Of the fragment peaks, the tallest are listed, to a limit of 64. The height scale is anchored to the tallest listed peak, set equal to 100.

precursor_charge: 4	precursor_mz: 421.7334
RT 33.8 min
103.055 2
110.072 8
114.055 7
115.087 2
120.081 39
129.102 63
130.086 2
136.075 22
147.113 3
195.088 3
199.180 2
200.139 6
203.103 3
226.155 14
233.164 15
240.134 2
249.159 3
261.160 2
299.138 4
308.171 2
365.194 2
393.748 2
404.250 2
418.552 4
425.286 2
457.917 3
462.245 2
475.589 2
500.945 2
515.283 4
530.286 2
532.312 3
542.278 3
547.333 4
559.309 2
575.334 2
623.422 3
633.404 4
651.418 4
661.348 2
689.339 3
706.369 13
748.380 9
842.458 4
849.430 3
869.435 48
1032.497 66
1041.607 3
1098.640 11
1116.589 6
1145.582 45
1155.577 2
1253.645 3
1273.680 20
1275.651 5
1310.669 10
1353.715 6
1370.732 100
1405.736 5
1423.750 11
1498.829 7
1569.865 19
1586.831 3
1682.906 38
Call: FILGHGPLTSEQKEK
Confidence in the match: 99%
Mods: none; Matched intensity: 29%; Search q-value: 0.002; Protein match: Odorant-binding protein 1a (Obp1a, Q9D3H2); Location: 123-137; Protein's organism: Mus musculus
Annotation:
147.11  y1
404.25  y3
532.31  y4
661.35  y5
748.38  y6
849.43  y7
530.29  y9²⁺
1116.59  y10
1253.65  y11
418.55  y11³⁺
1310.67  y12
1423.75  y13
261.16  b2
129.10  y1-H2O
130.09  y1-NH3
515.28  y4-NH3
1405.74  y13-H2O
233.16  a2
842.46  precursor²⁺
110.07  immonium H
120.08  immonium F

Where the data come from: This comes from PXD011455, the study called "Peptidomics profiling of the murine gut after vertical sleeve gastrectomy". Sample from Mus musculus. Conditions of this sample: extract: 80% acetonitrile supernatant, HLB solid phase extraction, reduced and alkylated peptides. These peptides were analyzed without prior protease digestion. Run on Q Exactive.